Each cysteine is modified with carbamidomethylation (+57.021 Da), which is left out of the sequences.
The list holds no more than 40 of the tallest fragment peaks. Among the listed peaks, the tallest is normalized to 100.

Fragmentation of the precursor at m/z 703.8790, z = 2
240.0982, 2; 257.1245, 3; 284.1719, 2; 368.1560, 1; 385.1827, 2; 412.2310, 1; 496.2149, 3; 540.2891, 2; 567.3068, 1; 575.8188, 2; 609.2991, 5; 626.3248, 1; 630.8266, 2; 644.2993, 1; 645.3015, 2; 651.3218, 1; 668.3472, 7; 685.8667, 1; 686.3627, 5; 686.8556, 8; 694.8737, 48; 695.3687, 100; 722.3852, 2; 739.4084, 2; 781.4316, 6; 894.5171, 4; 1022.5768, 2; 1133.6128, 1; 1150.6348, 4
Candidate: QQQQLIQQQHK [99%]
Error: +0.6 ppm; Backbone bonds with an ion: 9 of 10; Residues whose order the peaks leave open: none
Marked peaks:
parent-NH3++	695.3687
parent-H2O++	694.8737
y5	668.3472
y6	781.4316
b5-NH3	609.2991
y7	894.5171
y9	1150.6348
b2	257.1245
b4-NH3	496.2149
y8	1022.5768
y4	540.2891
y2	284.1719
b6-NH3	722.3852
b2-NH3	240.0982
y9++	575.8188
b3	385.1827
b10++	630.8266
b6	739.4084
y9-NH3++	567.3068
b3-NH3	368.1560
y5-NH3	651.3218
y3	412.2310
b5	626.3248
y9-NH3	1133.6128

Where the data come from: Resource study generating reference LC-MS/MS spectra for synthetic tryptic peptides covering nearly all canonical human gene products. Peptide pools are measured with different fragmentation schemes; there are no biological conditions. The sample: run type: standard. Fragmentation type: HCD. Origin: chemical peptide synthesis.